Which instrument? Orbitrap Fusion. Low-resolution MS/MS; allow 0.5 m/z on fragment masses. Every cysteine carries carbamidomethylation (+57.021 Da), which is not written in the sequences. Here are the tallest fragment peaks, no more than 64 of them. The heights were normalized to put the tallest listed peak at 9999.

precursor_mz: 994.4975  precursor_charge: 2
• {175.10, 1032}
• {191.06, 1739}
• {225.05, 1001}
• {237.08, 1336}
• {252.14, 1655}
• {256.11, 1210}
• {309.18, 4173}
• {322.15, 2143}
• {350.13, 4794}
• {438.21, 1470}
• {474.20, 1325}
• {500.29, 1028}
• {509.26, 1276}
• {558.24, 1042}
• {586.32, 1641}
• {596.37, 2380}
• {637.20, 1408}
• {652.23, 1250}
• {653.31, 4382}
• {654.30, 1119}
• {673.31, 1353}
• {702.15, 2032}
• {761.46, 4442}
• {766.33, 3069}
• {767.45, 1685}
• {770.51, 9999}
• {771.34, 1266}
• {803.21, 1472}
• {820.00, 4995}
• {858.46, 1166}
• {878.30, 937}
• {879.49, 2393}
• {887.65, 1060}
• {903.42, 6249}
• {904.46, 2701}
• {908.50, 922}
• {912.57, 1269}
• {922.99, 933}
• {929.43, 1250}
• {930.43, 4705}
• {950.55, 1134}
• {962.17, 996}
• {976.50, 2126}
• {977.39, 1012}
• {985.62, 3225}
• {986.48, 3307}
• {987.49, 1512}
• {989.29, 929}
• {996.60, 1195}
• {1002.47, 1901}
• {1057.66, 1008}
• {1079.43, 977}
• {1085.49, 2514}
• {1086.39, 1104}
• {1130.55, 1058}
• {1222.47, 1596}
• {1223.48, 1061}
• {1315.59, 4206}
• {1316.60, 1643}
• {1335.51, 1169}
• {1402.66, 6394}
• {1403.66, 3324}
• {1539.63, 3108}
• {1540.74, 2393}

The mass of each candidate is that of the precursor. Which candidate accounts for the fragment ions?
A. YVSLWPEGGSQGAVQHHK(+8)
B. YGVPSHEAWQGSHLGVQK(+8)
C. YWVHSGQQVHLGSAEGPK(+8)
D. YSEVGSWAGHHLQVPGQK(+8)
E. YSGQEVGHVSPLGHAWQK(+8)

The answer is C. b and y ions matched in the spectrum: 5 for A, 2 for B, 25 for C, 1 for D and 3 for E.

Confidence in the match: 0.99
Ion assignments:
y2	252.14
y3	309.18
a2	322.15
b2	350.13
y4	438.21
y5	509.26
a4	558.24
b4	586.32
y6	596.37
y7	653.31
y7 isotope	654.30
b5	673.31
y15-H2O++	761.46
y8	766.33
y8 isotope	767.45
y15++	770.51
y16++	820.00
b7	858.46
y9	903.42
y9 isotope	904.46
parent-H2O++	985.62
b8	986.48
b8 isotope	987.49
y10	1002.47
b9	1085.49
b9 isotope	1086.39
y11	1130.55
b10	1222.47
b10 isotope	1223.48
y13	1315.59
y13 isotope	1316.60
b11	1335.51
y14	1402.66
y14 isotope	1403.66
y15	1539.63
y15 isotope	1540.74